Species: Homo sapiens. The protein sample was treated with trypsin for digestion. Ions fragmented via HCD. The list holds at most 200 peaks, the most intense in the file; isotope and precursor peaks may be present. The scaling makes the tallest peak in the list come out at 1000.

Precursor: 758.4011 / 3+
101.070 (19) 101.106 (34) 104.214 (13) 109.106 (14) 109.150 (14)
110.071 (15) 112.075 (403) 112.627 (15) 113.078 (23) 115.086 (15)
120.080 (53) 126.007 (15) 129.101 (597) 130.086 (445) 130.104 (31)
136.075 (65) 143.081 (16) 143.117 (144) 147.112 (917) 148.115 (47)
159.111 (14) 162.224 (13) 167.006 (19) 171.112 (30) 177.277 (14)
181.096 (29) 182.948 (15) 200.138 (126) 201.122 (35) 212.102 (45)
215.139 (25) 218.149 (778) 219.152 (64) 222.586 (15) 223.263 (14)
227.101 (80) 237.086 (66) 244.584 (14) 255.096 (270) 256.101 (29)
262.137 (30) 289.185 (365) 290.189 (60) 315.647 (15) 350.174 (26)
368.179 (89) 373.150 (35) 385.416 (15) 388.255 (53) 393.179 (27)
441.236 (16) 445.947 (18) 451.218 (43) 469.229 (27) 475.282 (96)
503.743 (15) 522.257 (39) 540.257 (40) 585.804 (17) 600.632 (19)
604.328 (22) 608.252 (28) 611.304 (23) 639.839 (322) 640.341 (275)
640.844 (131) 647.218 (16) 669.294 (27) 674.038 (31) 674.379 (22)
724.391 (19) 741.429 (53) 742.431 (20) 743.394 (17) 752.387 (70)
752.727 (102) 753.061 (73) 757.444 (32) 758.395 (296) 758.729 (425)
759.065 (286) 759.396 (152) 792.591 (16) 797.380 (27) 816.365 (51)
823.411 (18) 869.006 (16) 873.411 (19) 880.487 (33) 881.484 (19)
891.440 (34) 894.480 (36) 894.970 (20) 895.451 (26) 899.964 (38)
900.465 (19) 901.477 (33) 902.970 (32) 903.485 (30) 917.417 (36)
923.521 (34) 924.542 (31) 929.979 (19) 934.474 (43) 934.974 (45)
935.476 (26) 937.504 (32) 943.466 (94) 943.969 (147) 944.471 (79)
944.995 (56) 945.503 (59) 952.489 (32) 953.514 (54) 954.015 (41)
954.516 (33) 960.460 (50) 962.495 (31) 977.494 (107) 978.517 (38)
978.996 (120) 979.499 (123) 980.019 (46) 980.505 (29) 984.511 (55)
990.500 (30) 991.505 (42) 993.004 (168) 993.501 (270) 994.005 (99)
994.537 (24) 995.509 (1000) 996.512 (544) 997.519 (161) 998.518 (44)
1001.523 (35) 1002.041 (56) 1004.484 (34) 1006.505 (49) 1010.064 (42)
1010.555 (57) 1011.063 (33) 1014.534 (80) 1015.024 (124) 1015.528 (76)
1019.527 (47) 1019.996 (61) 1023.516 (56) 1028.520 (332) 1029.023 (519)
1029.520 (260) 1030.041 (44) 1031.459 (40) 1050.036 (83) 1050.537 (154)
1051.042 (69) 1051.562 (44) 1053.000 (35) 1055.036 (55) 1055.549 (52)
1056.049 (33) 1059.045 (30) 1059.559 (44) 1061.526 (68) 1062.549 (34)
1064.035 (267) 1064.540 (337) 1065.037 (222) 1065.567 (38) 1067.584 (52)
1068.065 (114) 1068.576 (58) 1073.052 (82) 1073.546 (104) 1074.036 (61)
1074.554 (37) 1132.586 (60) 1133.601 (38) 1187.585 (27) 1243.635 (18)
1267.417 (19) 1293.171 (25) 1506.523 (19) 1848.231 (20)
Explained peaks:
mz,ion
147.112,y1
218.149,y2
289.185,y3
388.255,y4
475.282,y5
604.328,y6
895.451,y8
1023.516,y9
639.839,y11(2+)
902.970,y16(2+)
953.514,y17(2+)
1010.064,y18(2+)
1067.584,y19(2+)
255.096,b2
368.179,b3
469.229,b4
540.257,b5
611.304,b6
724.391,b7
880.487,b8
995.509,b9
899.964,b15(2+)
943.466,b16(2+)
993.004,b17(2+)
1028.520,b18(2+)
1064.035,b19(2+)
129.101,y1-H2O
130.086,y1-NH3
200.138,y2-H2O
201.122,y2-NH3
503.743,y9-NH3(2+)
894.480,y16-NH3(2+)
944.995,y17-NH3(2+)
1001.523,y18-NH3(2+)
1059.045,y19-NH3(2+)
237.086,b2-H2O
350.174,b3-H2O
451.218,b4-H2O
522.257,b5-H2O
977.494,b9-H2O
891.440,b15-NH3(2+)
934.474,b16-H2O(2+)
984.511,b17-NH3(2+)
1019.527,b18-H2O(2+)
1019.996,b18-NH3(2+)
1055.036,b19-H2O(2+)
112.075,a1
227.101,a2
752.387,prec-H2O(3+)
758.395,prec(3+)
115.086,internal AA-CO
143.081,internal AA
143.117,internal VA-CO
171.112,internal VA
215.139,internal LT
101.070,imm. Q
101.106,imm. K
136.075,imm. Y
113.078,a1 13C
130.104,y1-H2O 13C
148.115,y1 13C
219.152,y2 13C
256.101,b2 13C
290.189,y3 13C
640.341,y11(2+) 13C
640.844,y11(2+) 13C2
752.727,prec-H2O(3+) 13C
753.061,prec-H2O(3+) 13C2
758.729,prec(3+) 13C
759.065,prec(3+) 13C2
759.396,prec(3+) 13C3
881.484,b8 13C
900.465,b15(2+) 13C
934.974,b16-H2O(2+) 13C
935.476,b16-H2O(2+) 13C2
943.969,b16(2+) 13C
944.471,b16(2+) 13C2
945.503,y17-NH3(2+) 13C
954.015,y17(2+) 13C
954.516,y17(2+) 13C2
993.501,b17(2+) 13C
994.005,b17(2+) 13C2
996.512,b9 13C
997.519,b9 13C2
998.518,b9 13C3
1029.023,b18(2+) 13C
1029.520,b18(2+) 13C2
1064.540,b19(2+) 13C
1065.037,b19(2+) 13C2
Sequences that fit:
1) (+42.01)-PDLTAALRDVRQQYESVAAK (0.99)
Modifications: acetylation on the N-terminus | Formula: C98H161N29O33 | Calculated mass: 2272.1812 Da | Cleavages seen: 17 of 19 | From protein: Vimentin (VIM, P08670) | Species: Homo sapiens | Precursor neutral mass: 2272.181 Da